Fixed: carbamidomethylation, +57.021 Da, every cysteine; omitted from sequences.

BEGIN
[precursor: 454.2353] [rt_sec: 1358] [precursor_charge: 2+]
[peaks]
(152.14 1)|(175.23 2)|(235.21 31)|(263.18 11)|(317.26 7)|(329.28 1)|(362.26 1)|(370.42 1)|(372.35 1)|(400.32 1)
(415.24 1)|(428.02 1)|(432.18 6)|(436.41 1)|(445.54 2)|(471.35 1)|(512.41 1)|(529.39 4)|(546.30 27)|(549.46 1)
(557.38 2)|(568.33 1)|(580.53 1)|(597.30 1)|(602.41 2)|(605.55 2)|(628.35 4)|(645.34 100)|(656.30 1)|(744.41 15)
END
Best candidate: YVVNDAAR (almost certain)
Mods: none
Formula: C39H62N12O13
Calculated monoisotopic mass: 906.4559 Da
Explained intensity: 89%
Order taken from the database: none
Identified fragments: y1 +R 175.23, y3 +AA 317.26, y4 +D 432.18, y5 +N 546.30, y6 +V 645.34, y7 +V 744.41, b2 +YV 263.18, y5-NH3 529.39, y6-NH3 628.35, a2 235.21

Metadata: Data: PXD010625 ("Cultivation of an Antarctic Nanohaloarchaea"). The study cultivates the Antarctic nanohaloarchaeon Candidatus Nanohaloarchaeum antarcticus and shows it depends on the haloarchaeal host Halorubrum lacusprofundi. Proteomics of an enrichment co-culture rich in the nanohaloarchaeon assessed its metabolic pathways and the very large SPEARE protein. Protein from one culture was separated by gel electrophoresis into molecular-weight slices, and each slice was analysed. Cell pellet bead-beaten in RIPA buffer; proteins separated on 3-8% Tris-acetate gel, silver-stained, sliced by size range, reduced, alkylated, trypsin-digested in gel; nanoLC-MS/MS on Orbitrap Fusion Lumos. Sample conditions: run type: fraction series; organism: Candidatus Nanohaloarchaeum antarcticus with Halorubrum lacusprofundi (enrichment co-culture); material: cells (whole cell protein extract); extract: SDS-PAGE gel slice, in-gel trypsin digest; fraction: gel slice below 52 kDa. Cleaved with trypsin. MS used: Orbitrap Fusion Lumos. The fragment scans are low resolution (about ±0.5 m/z).